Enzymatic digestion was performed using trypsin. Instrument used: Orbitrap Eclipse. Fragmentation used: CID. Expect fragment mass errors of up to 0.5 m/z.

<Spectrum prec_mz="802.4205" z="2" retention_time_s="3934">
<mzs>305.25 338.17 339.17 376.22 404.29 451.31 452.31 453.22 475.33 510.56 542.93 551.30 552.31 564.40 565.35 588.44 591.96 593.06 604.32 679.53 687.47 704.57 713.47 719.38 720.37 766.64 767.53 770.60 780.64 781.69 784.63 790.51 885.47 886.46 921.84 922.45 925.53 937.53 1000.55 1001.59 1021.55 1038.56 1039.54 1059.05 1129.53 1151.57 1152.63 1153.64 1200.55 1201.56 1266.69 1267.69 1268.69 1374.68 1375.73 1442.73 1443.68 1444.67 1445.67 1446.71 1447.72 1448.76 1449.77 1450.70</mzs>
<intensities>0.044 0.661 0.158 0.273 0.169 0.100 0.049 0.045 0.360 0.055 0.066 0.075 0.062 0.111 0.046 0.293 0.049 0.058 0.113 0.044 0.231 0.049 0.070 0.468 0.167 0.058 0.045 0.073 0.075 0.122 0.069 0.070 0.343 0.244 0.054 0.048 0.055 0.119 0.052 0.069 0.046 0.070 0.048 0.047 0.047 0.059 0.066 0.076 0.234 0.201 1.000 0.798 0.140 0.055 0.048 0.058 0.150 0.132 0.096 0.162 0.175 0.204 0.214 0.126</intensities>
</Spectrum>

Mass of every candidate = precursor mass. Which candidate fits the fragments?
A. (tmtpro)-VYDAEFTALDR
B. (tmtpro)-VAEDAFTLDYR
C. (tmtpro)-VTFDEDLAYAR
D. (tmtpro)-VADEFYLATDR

Option: B; peptide: (tmtpro)-VAEDAFTLDYR.

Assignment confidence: firm, 99%
Peak labels: y2 = 338.17; a1 = 376.22; b1 = 404.29; y3 = 453.22; b2 = 475.33; b3 = 604.32; b4 = 719.38; b4 13C = 720.37; b5 = 790.51; y7 = 885.47; y7 13C = 886.46; b6 = 937.53; y8 = 1000.55; b7-17 = 1021.55; b7 = 1038.56; b7 13C = 1039.54; y9 = 1129.53; b8 = 1151.57; y10 = 1200.55; y10 13C = 1201.56; b9 = 1266.69; b9 13C = 1267.69